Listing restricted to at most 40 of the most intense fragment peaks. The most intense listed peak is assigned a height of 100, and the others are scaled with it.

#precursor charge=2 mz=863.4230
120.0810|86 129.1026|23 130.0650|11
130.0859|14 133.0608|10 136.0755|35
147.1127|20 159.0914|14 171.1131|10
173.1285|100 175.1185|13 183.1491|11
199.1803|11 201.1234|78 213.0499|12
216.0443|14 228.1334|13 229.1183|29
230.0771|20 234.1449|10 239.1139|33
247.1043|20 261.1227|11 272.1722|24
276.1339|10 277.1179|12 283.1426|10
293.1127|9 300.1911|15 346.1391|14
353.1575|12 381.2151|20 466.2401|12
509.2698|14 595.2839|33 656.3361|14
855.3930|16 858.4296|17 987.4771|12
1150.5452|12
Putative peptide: TVVEFYETTFQFSK
Reliability: very strong
Competing matches: none
Formula: C82H116N16O25 | Intensity explained: 62% | Protein match: Nephrocystin 3-like N-terminal domain-containing protein (KXV57_000471, A0A9P8N8D5) | Protein's organism: Aspergillus fumigatus | Precursor neutral mass: 1724.831 Da | Residues the ladder does not order: T1-V2, E4-F5
Annotated peaks:
120.08 imm F
129.10 y1-H2O
130.09 y1-NH3
136.08 imm Y
147.11 y1
173.13 a2
201.12 b2
229.12 int(VE)
234.14 y2
276.13 int(FQ)
277.12 int(EF)
293.11 int(YE)
300.19 b3
381.22 y3
509.27 y4
656.34 y5
858.43 y7
987.48 y8
1150.55 y9

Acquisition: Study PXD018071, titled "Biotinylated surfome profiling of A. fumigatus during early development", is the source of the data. Derived from Aspergillus fumigatus CEA10. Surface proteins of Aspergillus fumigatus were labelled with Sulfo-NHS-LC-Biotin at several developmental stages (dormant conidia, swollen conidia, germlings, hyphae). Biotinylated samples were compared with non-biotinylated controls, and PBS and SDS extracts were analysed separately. Recorded for this sample: strain: CEA10; extract: SDS buffer extract. Digestion: trypsin. Acquired on Q Exactive HF.